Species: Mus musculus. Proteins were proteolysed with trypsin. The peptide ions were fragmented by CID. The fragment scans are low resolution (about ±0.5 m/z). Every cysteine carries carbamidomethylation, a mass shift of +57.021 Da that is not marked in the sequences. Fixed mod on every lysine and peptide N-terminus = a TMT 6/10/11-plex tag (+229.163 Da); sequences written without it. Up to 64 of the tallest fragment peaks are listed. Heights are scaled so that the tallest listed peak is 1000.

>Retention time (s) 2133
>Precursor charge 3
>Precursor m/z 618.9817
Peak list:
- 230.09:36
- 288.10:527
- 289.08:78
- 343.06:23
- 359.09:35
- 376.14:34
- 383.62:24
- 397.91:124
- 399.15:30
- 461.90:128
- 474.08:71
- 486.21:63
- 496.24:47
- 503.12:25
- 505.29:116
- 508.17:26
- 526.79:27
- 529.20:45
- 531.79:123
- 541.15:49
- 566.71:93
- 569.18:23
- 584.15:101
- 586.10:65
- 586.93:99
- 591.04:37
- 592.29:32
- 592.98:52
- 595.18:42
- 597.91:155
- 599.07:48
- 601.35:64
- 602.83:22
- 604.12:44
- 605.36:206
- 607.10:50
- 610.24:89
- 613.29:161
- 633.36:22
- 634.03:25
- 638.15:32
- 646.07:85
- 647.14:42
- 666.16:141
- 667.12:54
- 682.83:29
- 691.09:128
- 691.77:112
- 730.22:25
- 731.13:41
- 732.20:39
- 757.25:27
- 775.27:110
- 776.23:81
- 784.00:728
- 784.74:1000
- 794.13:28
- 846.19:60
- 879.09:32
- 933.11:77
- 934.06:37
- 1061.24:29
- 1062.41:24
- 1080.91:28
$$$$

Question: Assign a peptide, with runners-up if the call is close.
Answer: WIHQQSAEGDADIR (confidence 99%)

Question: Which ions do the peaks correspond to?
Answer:
m/z 784.74: b12^2
m/z 288.10: y2
m/z 605.36: b8^2
m/z 666.16: b3
m/z 461.90: b5^2
m/z 691.09: b10^2
m/z 397.91: b4^2
m/z 505.29: b6^2
m/z 775.27: y7
m/z 646.07: y6
m/z 933.11: y9
m/z 474.08: y4
m/z 846.19: y8
m/z 667.12: b3 iso1
m/z 529.20: b2
m/z 595.18: y11^2
m/z 647.14: y6 iso1
m/z 934.06: y9 iso1
m/z 638.15: a3
m/z 1061.24: y10
m/z 794.13: b4